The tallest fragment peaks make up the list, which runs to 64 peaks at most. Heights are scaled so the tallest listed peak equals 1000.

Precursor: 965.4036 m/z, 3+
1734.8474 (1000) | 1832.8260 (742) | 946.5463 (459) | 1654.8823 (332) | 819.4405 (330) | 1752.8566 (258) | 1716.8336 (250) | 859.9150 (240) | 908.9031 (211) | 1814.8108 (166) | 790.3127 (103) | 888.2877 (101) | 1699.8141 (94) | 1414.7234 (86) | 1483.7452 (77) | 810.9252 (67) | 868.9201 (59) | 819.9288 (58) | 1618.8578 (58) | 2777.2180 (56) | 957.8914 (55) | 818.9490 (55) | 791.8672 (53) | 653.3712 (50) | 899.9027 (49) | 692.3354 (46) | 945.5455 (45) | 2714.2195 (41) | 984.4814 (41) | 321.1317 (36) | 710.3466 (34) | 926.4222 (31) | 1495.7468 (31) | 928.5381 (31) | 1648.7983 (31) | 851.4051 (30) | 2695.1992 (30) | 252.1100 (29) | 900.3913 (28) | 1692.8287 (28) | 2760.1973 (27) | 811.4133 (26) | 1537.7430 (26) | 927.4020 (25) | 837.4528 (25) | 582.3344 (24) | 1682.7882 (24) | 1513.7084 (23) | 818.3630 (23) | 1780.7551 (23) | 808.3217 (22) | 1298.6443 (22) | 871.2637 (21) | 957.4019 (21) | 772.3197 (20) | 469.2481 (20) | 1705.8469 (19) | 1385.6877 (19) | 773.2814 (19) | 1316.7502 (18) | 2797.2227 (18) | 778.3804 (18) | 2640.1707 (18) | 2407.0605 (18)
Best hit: S[Phospho]SPHSTYYM[Oxidation]GQSSSGGSIHSNLEQEK [speculative] / SS[Phospho]PHSTYYM[Oxidation]GQSSSGGSIHSNLEQEK [speculative] / SSPHSTY[Phospho]YM[Oxidation]GQSSSGGSIHSNLEQEK [speculative] / SSPHSTYY[Phospho]M[Oxidation]GQSSSGGSIHSNLEQEK [speculative]
Positional isomers that this scan does not fully resolve.
Peaks accounted for (first sequence): {"984.4814": "y8", "1298.6443": "y12", "1385.6877": "y13", "2640.1707": "y24"}

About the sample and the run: Organism(s): Homo sapiens. The digestion used trypsin. Acquisition was done on Q Exactive HF-X. Fragments with a clear isotope pattern were recalculated as singly charged ions.